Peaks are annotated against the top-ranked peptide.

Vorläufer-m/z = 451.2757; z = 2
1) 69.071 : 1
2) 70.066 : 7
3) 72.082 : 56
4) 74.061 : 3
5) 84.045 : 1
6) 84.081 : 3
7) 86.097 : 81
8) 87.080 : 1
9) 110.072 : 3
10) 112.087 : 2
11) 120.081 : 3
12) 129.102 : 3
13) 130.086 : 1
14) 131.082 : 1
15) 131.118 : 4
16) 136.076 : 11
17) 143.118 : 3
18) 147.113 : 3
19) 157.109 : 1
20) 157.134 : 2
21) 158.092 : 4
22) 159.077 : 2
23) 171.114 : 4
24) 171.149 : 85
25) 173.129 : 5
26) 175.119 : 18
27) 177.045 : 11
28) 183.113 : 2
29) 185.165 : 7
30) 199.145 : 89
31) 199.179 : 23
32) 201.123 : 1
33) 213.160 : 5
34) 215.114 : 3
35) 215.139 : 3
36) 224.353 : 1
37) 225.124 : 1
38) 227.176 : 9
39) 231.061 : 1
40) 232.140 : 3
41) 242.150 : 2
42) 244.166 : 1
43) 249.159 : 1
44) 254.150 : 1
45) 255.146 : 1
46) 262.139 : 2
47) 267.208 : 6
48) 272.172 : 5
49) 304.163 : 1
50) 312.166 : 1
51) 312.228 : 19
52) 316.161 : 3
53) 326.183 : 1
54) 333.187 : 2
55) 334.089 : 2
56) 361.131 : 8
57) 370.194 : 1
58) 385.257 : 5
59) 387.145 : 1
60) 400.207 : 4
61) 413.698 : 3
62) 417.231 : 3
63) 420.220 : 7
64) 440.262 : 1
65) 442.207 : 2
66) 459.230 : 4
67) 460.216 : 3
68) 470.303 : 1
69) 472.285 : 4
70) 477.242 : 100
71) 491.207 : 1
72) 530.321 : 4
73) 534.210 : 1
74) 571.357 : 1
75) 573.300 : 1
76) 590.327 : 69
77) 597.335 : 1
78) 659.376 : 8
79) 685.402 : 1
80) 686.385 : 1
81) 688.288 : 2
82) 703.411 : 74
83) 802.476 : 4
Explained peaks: 175.119 (y1 +R), 232.140 (y2 +G), 333.187 (y3 +T), 420.220 (y4 +S), 477.242 (y5 +G), 590.327 (y6 +L), 703.411 (y7 +I), 802.476 (y8 +V), 199.145 (b2 +VV), 312.228 (b3 +I), 157.109 (y1-H2O), 158.092 (y1-NH3), 215.114 (y2-NH3), 316.161 (y3-NH3), 459.230 (y5-H2O), 460.216 (y5-NH3), 573.300 (y6-NH3), 685.402 (y7-H2O), 686.385 (y7-NH3), 171.149 (a2), 131.082 (internal-TG-CO), 143.118 (internal-LG-CO), 159.077 (internal-TG), 171.114 (internal-LG), 185.165 (internal-VI-CO), 199.179 (internal-IL-CO), 213.160 (internal-VI), 227.176 (internal-IL), 72.082 (imm. V), 74.061 (imm. T), 86.097 (imm. L/I), 112.087 (imm. R-NH3)
Proposed sequence: VVILGSTGR (99%)
Chemical formula: C39H72N12O12; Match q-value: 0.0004; Protein: Glutamate synthase [NADH] (SMACR_02431, A0A8S8ZNE8); Location: 1460-1468; Precursor neutral mass: 900.537 Da; Order taken from the database: none

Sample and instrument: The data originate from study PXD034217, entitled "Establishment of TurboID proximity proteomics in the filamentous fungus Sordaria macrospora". The sample analysed here came from Sordaria macrospora. Conditions of this sample: material: mycelium; medium: Sordaria Westergaard's medium with 50 nM biotin and 40 mg/L arginine; time: 4 days growth; treatment: biotin boost 10 µM, 30 min; extract: biotin affinity purification (Strep-Tactin). The sample was digested using trypsin. The instrument used was Q Exactive HF. Fragment peaks have been charge-reduced to 1+ wherever their charge could be determined.